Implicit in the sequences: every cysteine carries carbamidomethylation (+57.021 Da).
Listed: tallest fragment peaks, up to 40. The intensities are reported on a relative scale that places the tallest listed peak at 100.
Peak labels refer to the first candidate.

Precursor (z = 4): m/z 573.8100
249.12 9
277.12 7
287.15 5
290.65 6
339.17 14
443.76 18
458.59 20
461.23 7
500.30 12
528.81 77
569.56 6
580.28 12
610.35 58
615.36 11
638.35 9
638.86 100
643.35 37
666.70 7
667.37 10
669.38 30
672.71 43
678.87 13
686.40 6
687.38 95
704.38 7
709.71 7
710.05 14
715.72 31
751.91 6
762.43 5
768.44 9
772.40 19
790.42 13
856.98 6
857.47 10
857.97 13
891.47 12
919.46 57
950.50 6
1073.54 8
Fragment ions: a2 (249.12), b2 (277.12), b4++ (290.65), b5++ (339.17), y8++ (443.76), y13+++ (458.59), y9++ (500.30), y10++ (528.81), prec-NH3++++ (569.56), b4 (580.28), y11++ (610.35), y12++ (638.86), y6-NH3 (669.38), y18+++ (672.71), y13-NH3++ (678.87), y6 (686.40), y13++ (687.38), y19+++ (715.72), y14++ (751.91), a6 (762.43), y7-NH3 (768.44), b6 (790.42), y16++ (856.98), a7 (891.47), b7 (919.46), b9 (1073.54)
Shortlist:
1) FEFRPLEPGYGLTVGNALRR, probability 0.99
Molecular formula: C105H162N30O28; Theoretical neutral mass: 2291.2175 Da; Mass error: -2.9 ppm; Bond coverage: 12 of 19; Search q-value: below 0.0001; Neutral mass: 2291.211 Da; Order not shown by the fragments: F3-R4, T13-V14, G15-R20

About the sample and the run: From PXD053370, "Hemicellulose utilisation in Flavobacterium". The biological source of the sample is Flavobacterium sp. F52. Experimental condition: strain: DSM2064 (UW101); material: whole cells; medium: minimal A medium with glucose. The digesting enzyme was trypsin. Spectra from Orbitrap Fusion.